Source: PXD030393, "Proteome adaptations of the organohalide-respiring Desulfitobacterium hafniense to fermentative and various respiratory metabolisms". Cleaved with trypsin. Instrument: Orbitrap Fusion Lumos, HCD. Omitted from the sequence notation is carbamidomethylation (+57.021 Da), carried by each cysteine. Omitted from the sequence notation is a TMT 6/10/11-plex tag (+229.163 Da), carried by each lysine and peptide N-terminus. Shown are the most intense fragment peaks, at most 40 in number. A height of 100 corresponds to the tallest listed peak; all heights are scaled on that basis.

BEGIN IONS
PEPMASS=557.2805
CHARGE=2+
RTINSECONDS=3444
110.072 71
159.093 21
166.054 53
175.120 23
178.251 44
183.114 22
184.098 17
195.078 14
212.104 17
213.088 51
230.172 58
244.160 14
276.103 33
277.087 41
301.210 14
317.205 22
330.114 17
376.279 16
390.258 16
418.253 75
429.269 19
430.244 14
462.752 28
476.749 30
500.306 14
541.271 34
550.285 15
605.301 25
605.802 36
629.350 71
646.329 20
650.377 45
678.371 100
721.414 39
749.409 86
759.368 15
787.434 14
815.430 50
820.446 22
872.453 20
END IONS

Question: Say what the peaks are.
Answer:
mz,ion
166.054,y1
317.205,b1
418.253,b2
678.371,b4
749.409,b5
820.446,b6
276.103,y2-H2O
277.087,y2-NH3
390.258,a2
650.377,a4
721.414,a5
230.172,whole tag

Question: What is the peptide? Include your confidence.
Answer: STPYAAQM[Oxidation] (near certain, 99%)

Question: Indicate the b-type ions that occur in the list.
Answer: b1, b2, b4, b5 and b6.

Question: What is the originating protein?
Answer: Small ribosomal subunit protein uS11 (rpsK, B8G1Z2), residues 58 to 65.

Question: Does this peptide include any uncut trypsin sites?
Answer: Zero missed sites.